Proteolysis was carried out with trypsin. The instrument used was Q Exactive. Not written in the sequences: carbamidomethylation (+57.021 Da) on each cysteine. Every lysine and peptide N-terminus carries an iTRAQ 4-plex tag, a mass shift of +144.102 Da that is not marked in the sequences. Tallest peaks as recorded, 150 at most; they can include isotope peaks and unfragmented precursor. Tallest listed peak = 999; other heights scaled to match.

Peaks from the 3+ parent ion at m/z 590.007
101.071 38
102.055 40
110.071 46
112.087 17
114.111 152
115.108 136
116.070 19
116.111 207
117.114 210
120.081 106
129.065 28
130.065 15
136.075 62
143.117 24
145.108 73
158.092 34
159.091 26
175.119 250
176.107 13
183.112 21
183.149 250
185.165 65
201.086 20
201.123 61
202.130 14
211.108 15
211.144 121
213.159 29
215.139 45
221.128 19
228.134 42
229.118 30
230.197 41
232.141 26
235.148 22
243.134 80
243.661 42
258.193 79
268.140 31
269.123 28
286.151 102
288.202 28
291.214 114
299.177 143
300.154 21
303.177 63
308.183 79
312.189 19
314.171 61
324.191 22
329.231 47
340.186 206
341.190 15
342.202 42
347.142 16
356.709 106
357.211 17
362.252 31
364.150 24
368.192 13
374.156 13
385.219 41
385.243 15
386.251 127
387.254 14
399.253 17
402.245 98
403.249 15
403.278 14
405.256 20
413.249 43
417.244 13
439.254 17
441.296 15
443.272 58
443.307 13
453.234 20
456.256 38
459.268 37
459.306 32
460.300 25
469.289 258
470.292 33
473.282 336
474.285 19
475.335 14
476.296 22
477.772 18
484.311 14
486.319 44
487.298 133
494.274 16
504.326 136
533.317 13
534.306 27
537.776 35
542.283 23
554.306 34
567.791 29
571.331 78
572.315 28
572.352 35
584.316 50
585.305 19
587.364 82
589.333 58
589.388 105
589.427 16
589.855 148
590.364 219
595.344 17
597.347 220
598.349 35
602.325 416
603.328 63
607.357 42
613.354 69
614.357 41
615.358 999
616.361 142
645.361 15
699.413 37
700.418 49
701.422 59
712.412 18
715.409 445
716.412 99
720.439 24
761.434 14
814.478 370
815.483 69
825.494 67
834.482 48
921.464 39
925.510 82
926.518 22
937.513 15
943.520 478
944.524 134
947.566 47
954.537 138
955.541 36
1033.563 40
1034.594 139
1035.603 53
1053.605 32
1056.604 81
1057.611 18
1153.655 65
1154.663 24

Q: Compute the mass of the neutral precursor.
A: Take the m/z, subtract 1.00728, multiply what remains by 3, and you get 1766.999 Da.

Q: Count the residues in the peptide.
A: 15 residues long.

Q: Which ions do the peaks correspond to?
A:
175.119 → y1
303.177 → y2
402.245 → y3
473.282 → y4
602.325 → y5
715.409 → y6
814.478 → y7
943.520 → y8
1056.604 → y9
1153.655 → y10
258.193 → b1
329.231 → b2
386.251 → b3
487.298 → b4
615.358 → b5
712.412 → b6
825.494 → b7
954.537 → b8
1053.605 → b9
158.092 → y1-17
286.151 → y2-17
385.219 → y3-17
456.256 → y4-17
584.316 → y5-18
925.510 → y8-18
469.289 → b4-18
597.347 → b5-18
937.513 → b8-17
230.197 → a1
459.306 → a4
587.364 → a5
129.065 → internal AG
183.149 → internal PL-28
185.165 → internal VL-28
201.086 → internal EA
201.123 → internal EV-28
211.108 → internal EV-18
211.144 → internal PL
213.159 → internal VL
215.139 → internal LE-28
228.134 → internal VQ
229.118 → internal EV
243.134 → internal LE
300.154 → internal EAV
314.171 → internal LEA
324.191 → internal LEV-18
340.186 → internal PLE
342.202 → internal LEV
439.254 → internal PLEV
101.071 → imm. Q
102.055 → imm. E
112.087 → imm. R-17
145.108 → cleaved tag
114.111 → tag reporter
115.108 → tag reporter
116.111 → tag reporter
117.114 → tag reporter
341.190 → internal PLE M+1
387.254 → b3 M+1
403.249 → y3 M+1
470.292 → b4-18 M+1
474.285 → y4 M+1
598.349 → b5-18 M+1
603.328 → y5 M+1
616.361 → b5 M+1
716.412 → y6 M+1
815.483 → y7 M+1
926.518 → y8-18 M+1
944.524 → y8 M+1
955.541 → b8 M+1
1057.611 → y9 M+1
1154.663 → y10 M+1

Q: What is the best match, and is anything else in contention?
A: LAGTQPLEVLEAVQR
Probability correct: 99%
Lower-ranked matches: none found

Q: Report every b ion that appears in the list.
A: b1, b2, b3, b4, b5, b6, b7, b8 and b9.